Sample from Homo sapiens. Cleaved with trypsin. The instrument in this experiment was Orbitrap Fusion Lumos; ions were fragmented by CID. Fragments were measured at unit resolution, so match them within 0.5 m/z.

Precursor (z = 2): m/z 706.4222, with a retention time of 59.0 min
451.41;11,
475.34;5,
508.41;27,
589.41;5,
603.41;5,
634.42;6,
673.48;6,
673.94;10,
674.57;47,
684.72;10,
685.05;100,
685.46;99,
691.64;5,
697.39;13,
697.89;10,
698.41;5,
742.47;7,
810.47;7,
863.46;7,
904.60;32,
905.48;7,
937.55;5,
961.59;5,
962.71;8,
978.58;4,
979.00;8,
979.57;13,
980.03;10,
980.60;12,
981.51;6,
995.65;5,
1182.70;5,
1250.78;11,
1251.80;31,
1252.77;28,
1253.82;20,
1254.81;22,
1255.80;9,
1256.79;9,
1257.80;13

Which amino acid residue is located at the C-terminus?
Lysine, written K.

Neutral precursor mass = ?
1410.830 Da, where the mass equals 2 times (m/z − 1.00728).

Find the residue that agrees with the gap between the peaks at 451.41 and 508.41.
The gap amounts to 57.00; the matching residue is glycine (G) at residue mass 57.02.

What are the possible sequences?
(+304.21)-GINLSDGK(+304.21)
Estimated confidence: probable

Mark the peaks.
451.41  y1
508.41  y2
937.55  y6
475.34  b2
589.41  b3
904.60  b6
961.59  b7
685.46  b4-NH3
697.39  parent-H2O^2+
905.48  b6 isotope

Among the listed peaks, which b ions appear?
b2, b3, b6 and b7.

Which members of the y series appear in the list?
y1, y2 and y6.

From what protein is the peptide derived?
Collagen alpha-1(V) chain (COL5A1, P20908), residues 157 to 164.

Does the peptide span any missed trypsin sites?
No, none.